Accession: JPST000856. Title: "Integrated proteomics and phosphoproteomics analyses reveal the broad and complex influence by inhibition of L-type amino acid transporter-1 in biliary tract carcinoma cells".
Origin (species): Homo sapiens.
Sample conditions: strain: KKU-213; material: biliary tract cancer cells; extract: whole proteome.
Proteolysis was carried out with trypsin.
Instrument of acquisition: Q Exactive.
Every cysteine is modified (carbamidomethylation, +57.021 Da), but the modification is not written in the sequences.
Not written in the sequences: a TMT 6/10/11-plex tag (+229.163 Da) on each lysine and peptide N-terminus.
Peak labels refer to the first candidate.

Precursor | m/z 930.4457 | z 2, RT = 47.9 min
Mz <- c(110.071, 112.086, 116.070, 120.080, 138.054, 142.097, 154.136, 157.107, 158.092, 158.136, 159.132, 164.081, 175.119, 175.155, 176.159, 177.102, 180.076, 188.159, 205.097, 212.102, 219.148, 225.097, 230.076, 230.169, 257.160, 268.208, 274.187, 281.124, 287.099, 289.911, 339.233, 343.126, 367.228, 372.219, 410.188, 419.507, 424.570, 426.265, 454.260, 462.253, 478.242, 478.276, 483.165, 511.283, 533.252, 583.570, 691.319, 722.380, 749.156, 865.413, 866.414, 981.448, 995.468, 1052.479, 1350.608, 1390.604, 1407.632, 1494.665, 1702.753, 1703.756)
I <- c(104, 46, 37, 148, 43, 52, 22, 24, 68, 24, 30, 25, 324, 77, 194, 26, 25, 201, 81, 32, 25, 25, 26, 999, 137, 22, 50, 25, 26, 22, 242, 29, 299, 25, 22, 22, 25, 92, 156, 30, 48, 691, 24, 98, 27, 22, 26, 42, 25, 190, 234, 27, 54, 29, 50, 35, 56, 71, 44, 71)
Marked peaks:
175.12,y(1)
274.19,y(2)
478.28,y(4)
865.41,y(8)
367.23,b(1)
454.26,b(2)
511.28,b(3)
722.38,b(5)
995.47,b(8)
157.11,y(1)-H2O
158.09,y(1)-NH3
257.16,y(2)-NH3
339.23,a(1)
426.27,a(2)
177.10,internal GF-CO
205.10,internal GF
212.10,internal PN
230.08,internal ND
287.10,internal NDG
110.07,imm. H
112.09,imm. R-NH3
120.08,imm. F
230.17,cleaved tag
Candidate peptides:
#1 HSGPNSADSANDGFVR (very strong, 99%)
Elemental formula: C74[13C]4H119N24[15N]O28
Intensity explained: 69%
Cleavages seen: 8 of 15
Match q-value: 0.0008
Source protein: Heterogeneous nuclear ribonucleoprotein F (HNRNPF, P52597)
Residues: 99-114
Protein's organism: Homo sapiens
Observed mass: 1858.877 Da
Residues the ladder does not order: P4-N5, S6-D8, S9-D12, G13-F14